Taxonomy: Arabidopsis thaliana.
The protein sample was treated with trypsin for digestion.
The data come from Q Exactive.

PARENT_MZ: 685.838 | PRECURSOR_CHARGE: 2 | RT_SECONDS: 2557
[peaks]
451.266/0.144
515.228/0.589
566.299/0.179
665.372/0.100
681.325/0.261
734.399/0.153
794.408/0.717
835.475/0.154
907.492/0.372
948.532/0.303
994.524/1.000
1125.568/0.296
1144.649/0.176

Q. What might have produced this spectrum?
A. SSAMSIIDDYLR
Conf.: very strong, 99%

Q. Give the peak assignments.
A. 451.266 y3+ | 566.299 y4+ | 681.325 y5+ | 794.408 y6+ | 907.492 y7+ | 994.524 y8+ | 1125.568 y9+

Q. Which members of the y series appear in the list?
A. y3, y4, y5, y6, y7, y8 and y9.

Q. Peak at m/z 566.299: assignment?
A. The peak at m/z 566.299 is assigned to y4+, which represents the last 4 residues (DYLR), charge 1+.